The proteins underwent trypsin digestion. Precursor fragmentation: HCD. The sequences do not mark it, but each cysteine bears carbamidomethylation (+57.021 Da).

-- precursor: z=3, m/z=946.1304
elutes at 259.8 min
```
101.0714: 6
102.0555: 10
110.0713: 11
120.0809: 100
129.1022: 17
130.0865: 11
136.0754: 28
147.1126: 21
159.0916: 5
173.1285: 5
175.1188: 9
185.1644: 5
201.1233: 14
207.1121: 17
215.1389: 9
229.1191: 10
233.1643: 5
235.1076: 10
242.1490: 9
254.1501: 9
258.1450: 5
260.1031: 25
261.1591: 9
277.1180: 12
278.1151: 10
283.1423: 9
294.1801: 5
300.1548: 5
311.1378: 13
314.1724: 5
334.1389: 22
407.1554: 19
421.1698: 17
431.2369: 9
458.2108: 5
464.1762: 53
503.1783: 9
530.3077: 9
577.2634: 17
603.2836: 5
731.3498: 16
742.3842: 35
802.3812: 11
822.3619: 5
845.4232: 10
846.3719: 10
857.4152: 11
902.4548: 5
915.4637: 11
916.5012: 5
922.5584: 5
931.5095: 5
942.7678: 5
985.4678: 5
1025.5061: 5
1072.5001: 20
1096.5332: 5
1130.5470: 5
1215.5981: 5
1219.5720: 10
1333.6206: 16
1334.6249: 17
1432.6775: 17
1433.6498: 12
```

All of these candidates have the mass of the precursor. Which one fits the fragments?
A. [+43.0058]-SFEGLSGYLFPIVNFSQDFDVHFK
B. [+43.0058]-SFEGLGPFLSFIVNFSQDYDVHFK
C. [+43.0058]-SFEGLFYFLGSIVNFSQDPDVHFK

[+43.0058]-SFEGLFYFLGSIVNFSQDPDVHFK (C).

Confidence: 99%
Fragment annotation: 120.0809 (immonium F), 464.1762 (b4), 742.3842 (y6), 136.0754 (immonium Y), 260.1031 (b2-H2O), 334.1389 (int(FEG)), 147.1126 (y1), 1072.5001 (y9), 407.1554 (b3), 1432.6775 (y12), 577.2634 (b5), 1334.6249 (y11 13C), 129.1022 (y1-H2O), 207.1121 (int(FS-CO)), 1333.6206 (y11), 201.1233 (int(SI)), 311.1378 (int(FY)), 277.1180 (int(FE)), 857.4152 (y7), 110.0713 (immonium H), 130.0865 (y1-NH3), 102.0555 (immonium E), 278.1151 (b2), 845.4232 (y15^2+), 1219.5720 (y10), 235.1076 (int(FS)), 283.1423 (int(FY-CO)), 261.1591 (int(LF)), 431.2369 (y3), 530.3077 (y4), 101.0714 (immonium Q), 300.1548 (int(EGL)), 258.1450 (int(LGS)), 1130.5470 (y19^2+), 294.1801 (y2), 985.4678 (y8), 173.1285 (int(SI-CO)), 1215.5981 (y21^2+), 233.1643 (int(LF-CO))